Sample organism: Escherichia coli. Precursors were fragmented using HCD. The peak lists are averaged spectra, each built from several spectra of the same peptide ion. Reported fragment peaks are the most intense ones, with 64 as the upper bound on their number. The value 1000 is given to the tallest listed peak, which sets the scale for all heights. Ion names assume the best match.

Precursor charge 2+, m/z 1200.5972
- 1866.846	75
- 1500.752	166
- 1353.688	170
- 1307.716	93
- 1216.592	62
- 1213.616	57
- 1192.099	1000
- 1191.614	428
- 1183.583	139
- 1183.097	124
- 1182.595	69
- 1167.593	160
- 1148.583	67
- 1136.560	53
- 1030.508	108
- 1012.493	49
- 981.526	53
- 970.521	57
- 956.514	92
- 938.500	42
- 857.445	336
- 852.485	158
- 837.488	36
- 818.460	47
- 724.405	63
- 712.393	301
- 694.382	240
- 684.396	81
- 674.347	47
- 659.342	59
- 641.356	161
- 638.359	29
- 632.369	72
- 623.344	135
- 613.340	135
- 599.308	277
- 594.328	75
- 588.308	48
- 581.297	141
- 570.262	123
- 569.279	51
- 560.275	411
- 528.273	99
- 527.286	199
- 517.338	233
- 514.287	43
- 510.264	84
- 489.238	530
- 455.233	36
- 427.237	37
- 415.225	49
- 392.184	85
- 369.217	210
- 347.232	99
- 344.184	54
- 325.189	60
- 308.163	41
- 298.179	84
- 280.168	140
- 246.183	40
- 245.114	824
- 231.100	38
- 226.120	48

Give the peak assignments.
b2 226.12; y2 246.18; b3-NH3 308.16; b3 325.19; y3 347.23; b4-NH3 455.23; y5 517.34; b5-H2O 569.28; b5-NH3 570.26; y6 632.37; y8 818.46; y9 981.53; b9-NH3 1030.51; y20²⁺ 1136.56; y11 1167.59; parent-H2O²⁺ 1191.61; parent-NH3²⁺ 1192.10; b10-NH3 1216.59; y12 1353.69; y13 1500.75; b16-NH3 1866.85

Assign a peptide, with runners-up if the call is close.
{"QPVFDANKFWGEYSVDGLTVK": "almost certain"}

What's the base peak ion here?
Ion parent-NH3²⁺ is the peak at m/z 1192.099: the whole peptide after loss of ammonia.

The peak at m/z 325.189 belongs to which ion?
The peak at m/z 325.189 is assigned to b3, which represents the first 3 residues (QPV), charge 1+.